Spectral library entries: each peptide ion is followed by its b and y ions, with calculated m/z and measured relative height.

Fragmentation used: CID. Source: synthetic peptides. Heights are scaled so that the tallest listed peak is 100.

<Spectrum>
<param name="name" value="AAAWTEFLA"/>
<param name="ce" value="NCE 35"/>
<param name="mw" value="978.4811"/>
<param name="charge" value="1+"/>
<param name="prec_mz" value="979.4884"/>
<mz_values>501.246 580.298 630.288 766.377 777.357 837.414 890.441 908.451</mz_values>
<intensity_values>2 3 7 4 29 2 100 1</intensity_values>
<ann>"b5" "y5" "b6" "y6" "b7" "y7" "b8" "y8"</ann>
</Spectrum>

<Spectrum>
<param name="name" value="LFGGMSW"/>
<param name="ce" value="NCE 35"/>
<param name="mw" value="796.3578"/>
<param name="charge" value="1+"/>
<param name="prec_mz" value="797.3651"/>
<mz_values>261.160 292.129 318.181 375.203 423.170 480.191 506.243 537.213 593.275 684.281</mz_values>
<intensity_values>2 27 2 8 14 31 86 58 100 20</intensity_values>
<ann>"b2" "y2" "b3" "b4" "y3" "y4" "b5" "y5" "b6" "y6"</ann>
</Spectrum>

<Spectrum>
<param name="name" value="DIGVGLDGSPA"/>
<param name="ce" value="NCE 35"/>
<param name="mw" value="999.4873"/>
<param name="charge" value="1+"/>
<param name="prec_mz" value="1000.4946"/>
<mz_values>385.208 442.230 555.314 616.294 670.341 715.362 727.362 772.384 814.394 885.468 911.447</mz_values>
<intensity_values>1 3 5 4 6 4 5 12 100 2 3</intensity_values>
<ann>"b4" "b5" "b6" "y7" "b7" "y8" "b8" "y9" "b9" "y10" "b10"</ann>
</Spectrum>